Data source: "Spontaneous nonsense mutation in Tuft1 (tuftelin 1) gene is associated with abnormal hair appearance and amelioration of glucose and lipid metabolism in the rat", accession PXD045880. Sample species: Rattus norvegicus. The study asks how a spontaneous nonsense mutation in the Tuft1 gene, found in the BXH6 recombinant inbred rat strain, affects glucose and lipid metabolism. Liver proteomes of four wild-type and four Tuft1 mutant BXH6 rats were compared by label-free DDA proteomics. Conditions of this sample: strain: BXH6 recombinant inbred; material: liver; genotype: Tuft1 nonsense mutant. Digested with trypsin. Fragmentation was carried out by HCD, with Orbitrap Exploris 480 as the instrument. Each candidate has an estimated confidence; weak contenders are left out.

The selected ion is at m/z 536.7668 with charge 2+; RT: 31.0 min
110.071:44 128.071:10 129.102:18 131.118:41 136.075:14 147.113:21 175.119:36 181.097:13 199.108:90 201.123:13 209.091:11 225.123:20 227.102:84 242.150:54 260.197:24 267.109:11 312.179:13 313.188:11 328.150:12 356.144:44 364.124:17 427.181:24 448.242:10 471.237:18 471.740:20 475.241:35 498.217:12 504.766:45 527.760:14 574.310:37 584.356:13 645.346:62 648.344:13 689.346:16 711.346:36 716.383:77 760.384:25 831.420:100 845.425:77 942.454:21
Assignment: [Acetyl]-ASSHNVLM[Oxidation]R
P(correct): 55%
Could also be: something else (prob. 45%)
Measured neutral mass: 1071.519 Da
Fragment ions:
mz,ion
110.07,Imm-H
175.12,y1
471.24,y8-H2O^2
471.74,y8-H2O^2 M+1
504.77,precursor-CH4SO^2
527.76,precursor-H2O^2
648.34,y5
942.45,y8-NH3